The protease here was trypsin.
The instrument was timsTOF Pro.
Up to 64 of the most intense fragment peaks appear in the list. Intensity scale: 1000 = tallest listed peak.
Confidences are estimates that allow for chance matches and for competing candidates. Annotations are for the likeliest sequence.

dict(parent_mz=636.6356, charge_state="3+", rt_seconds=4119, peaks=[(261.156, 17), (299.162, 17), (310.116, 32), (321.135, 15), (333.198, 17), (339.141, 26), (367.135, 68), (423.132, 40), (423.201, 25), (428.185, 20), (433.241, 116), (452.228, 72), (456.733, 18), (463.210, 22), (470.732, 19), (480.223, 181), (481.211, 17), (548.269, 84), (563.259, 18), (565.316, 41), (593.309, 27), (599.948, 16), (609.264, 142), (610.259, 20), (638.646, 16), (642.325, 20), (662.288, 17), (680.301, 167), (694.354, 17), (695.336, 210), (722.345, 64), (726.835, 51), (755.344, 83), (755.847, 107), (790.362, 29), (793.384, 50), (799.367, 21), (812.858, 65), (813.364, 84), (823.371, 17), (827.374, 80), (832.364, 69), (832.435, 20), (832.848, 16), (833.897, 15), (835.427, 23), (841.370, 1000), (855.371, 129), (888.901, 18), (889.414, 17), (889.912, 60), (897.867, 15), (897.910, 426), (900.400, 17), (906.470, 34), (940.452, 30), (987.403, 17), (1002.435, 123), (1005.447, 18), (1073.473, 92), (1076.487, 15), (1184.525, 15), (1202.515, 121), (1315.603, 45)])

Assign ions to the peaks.
| m/z | ion |
|---|---|
| 261.156 | y3 +GGK |
| 433.241 | y5 +TA |
| 548.269 | y6 +D |
| 695.336 | y7 +F |
| 855.371 | y8 +C[Carbamidomethyl] |
| 428.185 | y8(2+) |
| 1002.435 | y9 +F |
| 1073.473 | y10 +A |
| 1202.515 | y11 +E |
| 1315.603 | y12 +L |
| 726.835 | y13(2+) +H |
| 755.344 | y14(2+) +G |
| 812.858 | y15(2+) +N[Deamidated] |
| 841.370 | y16(2+) +G |
| 897.910 | y17(2+) +L |
| 593.309 | b6 |
| 835.427 | b8 +LE |
| 906.470 | b9 +A |
| 832.364 | y16-H2O(2+) |
| 832.848 | y16-NH3(2+) |
| 888.901 | y17-H2O(2+) |
| 310.116 | internal N[Deamidated]GH |
| 367.135 | internal GN[Deamidated]GH |
| 423.132 | internal C[Carbamidomethyl]FD |
| 423.201 | internal N[Deamidated]GHL |
| 755.847 | y14(2+) M+1 |
| 813.364 | y15(2+) M+1 |

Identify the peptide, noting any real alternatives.
1. ILGN[Deamidated]GHLEAFC[Carbamidomethyl]FDTAGGK: 0.98

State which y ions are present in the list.
y3, y5, y6, y7, y8, y9, y10, y11, y12, y13, y14, y15, y16 and y17.

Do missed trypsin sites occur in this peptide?
No missed sites.

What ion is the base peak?
m/z 841.370, ion y16(2+), the last 16 residues (GNGHLEAFCFDTAGGK), charge 2+.

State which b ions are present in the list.
b6, b8 and b9.